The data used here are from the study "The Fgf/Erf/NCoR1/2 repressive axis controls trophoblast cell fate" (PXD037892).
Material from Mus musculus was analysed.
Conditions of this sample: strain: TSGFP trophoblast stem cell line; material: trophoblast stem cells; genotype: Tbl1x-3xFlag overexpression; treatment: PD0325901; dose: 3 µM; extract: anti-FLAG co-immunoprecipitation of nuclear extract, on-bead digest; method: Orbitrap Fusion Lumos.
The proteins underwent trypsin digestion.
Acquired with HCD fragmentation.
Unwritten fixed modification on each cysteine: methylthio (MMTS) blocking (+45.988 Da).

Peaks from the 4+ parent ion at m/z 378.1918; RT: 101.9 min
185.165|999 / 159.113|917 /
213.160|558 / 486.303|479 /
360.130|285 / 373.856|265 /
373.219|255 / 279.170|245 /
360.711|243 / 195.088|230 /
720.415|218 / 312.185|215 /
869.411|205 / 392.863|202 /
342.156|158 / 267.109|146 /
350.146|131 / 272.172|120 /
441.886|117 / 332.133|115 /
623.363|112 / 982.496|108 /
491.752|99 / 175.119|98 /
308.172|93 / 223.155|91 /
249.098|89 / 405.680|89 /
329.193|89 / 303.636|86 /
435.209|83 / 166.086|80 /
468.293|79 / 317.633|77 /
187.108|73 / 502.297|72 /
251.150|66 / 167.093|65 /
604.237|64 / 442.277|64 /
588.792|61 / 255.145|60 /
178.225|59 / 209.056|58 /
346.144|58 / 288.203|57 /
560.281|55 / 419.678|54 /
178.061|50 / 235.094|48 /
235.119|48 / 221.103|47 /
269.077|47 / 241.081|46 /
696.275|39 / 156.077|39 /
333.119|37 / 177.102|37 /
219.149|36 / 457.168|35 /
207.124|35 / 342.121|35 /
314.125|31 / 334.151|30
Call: SVFGHICPHLTPR [very high, 99%]
Mass error: +0.0 ppm
Explained intensity: 55%
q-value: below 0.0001
Protein match: Myb-binding protein 1A (Mybbp1a, Q7TPV4)
Protein positions: 670-682
Organism: Mus musculus
Order not fixed by the main ion series: S1-V2
Ion assignments: 175.119 y1, 272.172 y2, 373.219 y3, 486.303 y4, 623.363 y5, 312.185 y5(2+), 720.415 y6, 360.711 y6(2+), 869.411 y7, 435.209 y7(2+), 982.496 y8, 491.752 y8(2+), 560.281 y9(2+), 373.856 y9(3+), 588.792 y10(2+), 392.863 y10(3+), 441.886 y11(3+), 187.108 b2, 342.156 b9(3+), 255.145 y2-NH3, 468.293 y4-H2O, 159.113 a2, 167.093 int. GH-CO, 195.088 int. GH, 207.124 int. PH-CO, 223.155 int. HI-CO, 235.119 int. PH, 251.150 int. HI, 308.172 int. GHI, 457.168 int. GHIC